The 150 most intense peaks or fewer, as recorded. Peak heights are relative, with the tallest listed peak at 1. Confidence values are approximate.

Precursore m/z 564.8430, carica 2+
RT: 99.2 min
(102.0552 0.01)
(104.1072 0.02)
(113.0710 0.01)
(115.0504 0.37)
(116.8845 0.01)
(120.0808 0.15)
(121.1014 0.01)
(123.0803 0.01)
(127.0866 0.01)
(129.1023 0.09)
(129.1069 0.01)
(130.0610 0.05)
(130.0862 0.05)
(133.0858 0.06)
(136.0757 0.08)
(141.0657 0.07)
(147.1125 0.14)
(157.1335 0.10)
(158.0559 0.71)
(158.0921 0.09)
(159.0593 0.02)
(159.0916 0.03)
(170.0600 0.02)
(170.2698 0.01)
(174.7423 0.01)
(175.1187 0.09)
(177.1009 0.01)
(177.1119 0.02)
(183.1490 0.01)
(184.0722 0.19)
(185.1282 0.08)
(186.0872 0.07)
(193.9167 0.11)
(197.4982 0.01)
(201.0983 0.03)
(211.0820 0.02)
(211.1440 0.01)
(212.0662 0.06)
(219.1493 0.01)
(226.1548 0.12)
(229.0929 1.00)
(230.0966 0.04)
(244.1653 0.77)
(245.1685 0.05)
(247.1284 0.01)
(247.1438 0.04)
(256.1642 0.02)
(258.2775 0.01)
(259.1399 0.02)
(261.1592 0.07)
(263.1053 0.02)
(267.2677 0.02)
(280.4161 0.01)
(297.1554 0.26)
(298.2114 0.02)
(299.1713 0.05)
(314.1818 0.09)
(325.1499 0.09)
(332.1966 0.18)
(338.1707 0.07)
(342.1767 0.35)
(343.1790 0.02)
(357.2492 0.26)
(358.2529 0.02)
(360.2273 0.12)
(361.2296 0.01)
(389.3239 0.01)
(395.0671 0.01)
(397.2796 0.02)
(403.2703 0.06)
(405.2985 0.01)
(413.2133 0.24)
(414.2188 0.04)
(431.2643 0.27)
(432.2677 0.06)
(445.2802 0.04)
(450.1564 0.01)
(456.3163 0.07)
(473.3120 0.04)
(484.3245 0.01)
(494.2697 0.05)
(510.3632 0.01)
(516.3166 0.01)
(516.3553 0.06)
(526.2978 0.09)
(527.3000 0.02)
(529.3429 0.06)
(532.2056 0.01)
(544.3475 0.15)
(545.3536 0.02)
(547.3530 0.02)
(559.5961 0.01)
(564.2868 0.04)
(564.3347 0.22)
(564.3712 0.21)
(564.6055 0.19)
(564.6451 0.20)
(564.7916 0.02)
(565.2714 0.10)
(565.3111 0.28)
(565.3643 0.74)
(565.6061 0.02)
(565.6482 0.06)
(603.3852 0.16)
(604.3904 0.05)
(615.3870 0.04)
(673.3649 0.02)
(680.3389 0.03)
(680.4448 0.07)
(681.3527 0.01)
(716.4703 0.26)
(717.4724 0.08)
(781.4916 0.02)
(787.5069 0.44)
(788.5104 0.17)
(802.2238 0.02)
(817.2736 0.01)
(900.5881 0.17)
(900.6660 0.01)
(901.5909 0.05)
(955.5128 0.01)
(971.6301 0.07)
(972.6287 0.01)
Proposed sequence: [+43.0058]-NALALFVLPK
Reliability: secure
Modifications: carbamylation on the N-terminus
Molecular formula: C54H89N13O13
Calculated mass: 1127.6703 Da
Bonds covered: 9 of 9
Source protein: Thyroxine-binding globulin (SERPINA7, P05543)
Location: 264-273
Precursor neutral mass: 1127.671 Da
Residues the ladder does not order: none
Explained peaks: 147.1125 y_1 | 244.1653 y_2 | 357.2492 y_3 | 456.3163 y_4 | 603.3852 y_5 | 716.4703 y_6 | 787.5069 y_7 | 900.5881 y_8 | 971.6301 y_9 | 158.0559 b_1 | 229.0929 b_2 | 342.1767 b_3 | 413.2133 b_4 | 526.2978 b_5 | 673.3649 b_6 | 129.1023 y_1-H2O | 130.0862 y_1-NH3 | 226.1548 y_2-H2O | 211.0820 b_2-H2O | 212.0662 b_2-NH3 | 325.1499 b_3-NH3 | 130.0610 a_1 | 201.0983 a_2 | 314.1818 a_3 | 157.1335 int(AL-CO) | 183.1490 int(LP-CO) | 185.1282 int(AL) | 211.1440 int(LP) | 219.1493 int(FV-CO) | 247.1438 int(FV) | 256.1642 int(ALA) | 261.1592 int(LF) | 298.2114 int(LAL) | 332.1966 int(ALF) | 360.2273 int(LFV) | 431.2643 int(ALFV) | 445.2802 int(LALF) | 473.3120 int(LFVL) | 120.0808 imm(F) | 159.0593 b_1 iso1 | 230.0966 b_2 iso1 | 245.1685 y_2 iso1 | 343.1790 b_3 iso1 | 358.2529 y_3 iso1 | 361.2296 int(LFV) iso1 | 414.2188 b_4 iso1 | 432.2677 int(ALFV) iso1 | 527.3000 b_5 iso1 | 604.3904 y_5 iso1 | 717.4724 y_6 iso1 | 788.5104 y_7 iso1 | 901.5909 y_8 iso1 | 972.6287 y_9 iso1

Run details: Sample: Homo sapiens. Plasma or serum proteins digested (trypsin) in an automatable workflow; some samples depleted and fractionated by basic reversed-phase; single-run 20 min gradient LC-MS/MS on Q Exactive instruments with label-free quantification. Sample conditions: extract: depleted plasma, basic reversed-phase peptide fraction; fraction: 2. Protease: trypsin. Fragmentation mode: HCD.